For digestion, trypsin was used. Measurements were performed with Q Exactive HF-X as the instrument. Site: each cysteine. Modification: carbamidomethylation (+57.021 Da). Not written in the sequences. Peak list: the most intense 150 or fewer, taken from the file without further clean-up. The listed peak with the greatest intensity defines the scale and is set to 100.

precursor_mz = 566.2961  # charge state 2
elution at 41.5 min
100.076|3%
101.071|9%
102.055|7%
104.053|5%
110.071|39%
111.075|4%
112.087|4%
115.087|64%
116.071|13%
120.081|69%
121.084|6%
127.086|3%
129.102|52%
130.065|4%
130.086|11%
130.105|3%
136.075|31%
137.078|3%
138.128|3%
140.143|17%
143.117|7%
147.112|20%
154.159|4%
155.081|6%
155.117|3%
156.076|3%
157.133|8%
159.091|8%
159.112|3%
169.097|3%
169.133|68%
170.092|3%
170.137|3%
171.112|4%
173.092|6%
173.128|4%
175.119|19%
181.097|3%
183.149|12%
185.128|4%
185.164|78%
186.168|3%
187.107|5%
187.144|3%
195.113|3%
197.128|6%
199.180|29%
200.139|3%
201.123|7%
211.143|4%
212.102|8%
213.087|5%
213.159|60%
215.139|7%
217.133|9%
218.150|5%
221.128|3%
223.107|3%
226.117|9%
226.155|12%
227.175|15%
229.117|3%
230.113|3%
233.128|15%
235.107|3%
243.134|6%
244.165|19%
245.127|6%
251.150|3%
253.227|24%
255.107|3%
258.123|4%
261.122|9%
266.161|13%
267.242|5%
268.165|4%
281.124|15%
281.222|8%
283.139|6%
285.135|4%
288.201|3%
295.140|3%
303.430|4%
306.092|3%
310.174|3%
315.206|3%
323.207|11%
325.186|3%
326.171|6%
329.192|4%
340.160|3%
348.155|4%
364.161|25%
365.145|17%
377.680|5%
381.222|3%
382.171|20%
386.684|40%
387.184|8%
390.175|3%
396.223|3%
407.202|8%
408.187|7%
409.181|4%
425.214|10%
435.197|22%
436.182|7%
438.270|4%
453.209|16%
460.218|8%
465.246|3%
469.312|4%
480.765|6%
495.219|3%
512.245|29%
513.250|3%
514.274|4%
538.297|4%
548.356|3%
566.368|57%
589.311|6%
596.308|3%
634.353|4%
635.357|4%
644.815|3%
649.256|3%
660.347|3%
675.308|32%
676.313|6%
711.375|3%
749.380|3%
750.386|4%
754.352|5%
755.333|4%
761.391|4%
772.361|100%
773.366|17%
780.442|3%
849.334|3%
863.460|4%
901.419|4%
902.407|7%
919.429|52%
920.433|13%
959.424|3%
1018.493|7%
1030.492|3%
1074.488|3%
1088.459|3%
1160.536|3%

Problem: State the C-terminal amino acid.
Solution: That is arginine (R).

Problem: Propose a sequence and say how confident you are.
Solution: IVFPYSYSR 99%

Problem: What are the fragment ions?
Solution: immonium R-NH3 = 112.09 | immonium F = 120.08 | immonium F iso1 = 121.08 | immonium Y = 136.08 | immonium Y iso1 = 137.08 | y1 = 175.12 | a2 = 185.16 | a2 iso1 = 186.17 | b2 = 213.16 | int(PY-CO) = 233.13 | y2-NH3 = 245.13 | int(PY) = 261.12 | int(PYS) = 348.16 | y6-H2O^2 = 377.68 | y6^2 = 386.68 | y6^2 iso1 = 387.18 | y3-H2O = 407.20 | y3-NH3 = 408.19 | y3 = 425.21 | y7^2 = 460.22 | y4-NH3 = 495.22 | y4 = 512.25 | y4 iso1 = 513.25 | y5 = 675.31 | y5 iso1 = 676.31 | y6-H2O = 754.35 | y6-NH3 = 755.33 | y6 = 772.36 | y6 iso1 = 773.37 | y7-H2O = 901.42 | y7-NH3 = 902.41 | y7 = 919.43 | y7 iso1 = 920.43 | y8 = 1018.49

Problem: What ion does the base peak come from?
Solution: The annotation at m/z 772.361 is y6, which stands for the last 6 residues (PYSYSR), charge 1+.